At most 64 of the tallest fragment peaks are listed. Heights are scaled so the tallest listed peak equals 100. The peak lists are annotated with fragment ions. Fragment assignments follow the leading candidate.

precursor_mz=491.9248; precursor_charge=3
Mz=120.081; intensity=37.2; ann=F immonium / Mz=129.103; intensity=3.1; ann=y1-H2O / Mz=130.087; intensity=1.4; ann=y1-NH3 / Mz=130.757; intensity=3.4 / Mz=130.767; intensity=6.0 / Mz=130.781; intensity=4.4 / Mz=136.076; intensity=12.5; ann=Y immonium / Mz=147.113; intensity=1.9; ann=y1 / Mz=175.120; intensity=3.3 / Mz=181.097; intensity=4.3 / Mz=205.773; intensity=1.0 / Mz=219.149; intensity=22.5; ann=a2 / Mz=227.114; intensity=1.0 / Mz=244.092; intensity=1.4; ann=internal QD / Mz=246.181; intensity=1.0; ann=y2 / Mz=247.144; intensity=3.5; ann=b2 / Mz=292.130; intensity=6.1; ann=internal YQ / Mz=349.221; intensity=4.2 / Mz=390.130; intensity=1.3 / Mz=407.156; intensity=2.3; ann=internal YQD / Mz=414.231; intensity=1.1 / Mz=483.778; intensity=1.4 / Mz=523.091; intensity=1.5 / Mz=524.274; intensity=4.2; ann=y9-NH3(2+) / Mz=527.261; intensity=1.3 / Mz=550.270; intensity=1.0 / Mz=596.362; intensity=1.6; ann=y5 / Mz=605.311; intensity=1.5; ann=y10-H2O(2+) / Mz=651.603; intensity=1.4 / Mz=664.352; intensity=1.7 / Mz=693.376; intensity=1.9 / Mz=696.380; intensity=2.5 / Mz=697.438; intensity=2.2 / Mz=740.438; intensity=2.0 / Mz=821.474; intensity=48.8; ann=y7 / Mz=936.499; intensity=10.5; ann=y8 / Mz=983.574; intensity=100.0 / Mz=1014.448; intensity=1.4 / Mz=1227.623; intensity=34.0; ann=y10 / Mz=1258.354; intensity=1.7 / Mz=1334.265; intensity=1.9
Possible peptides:
  FVYQDPQGRHVK	confident, 99%
Theoretical neutral mass: 1472.7524 Da; Share of listed intensity explained: 56%; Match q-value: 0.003; Protein: DNA damage-binding protein 1 (DDB1, Q16531); Position in protein: 180-191; Taxon: Homo sapiens; Order not shown by the fragments: F1-V2, Y3-Q4, P6-Q7, G8-H10

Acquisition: Organism of origin: Homo sapiens. Sample conditions: material: ovarian tumor tissue; clinical group: high-grade serous ovarian carcinoma; extract: MHC class I immunoprecipitated peptides (W6/32). No protease was used to prepare these peptides. Instrument of acquisition: Q Exactive HF.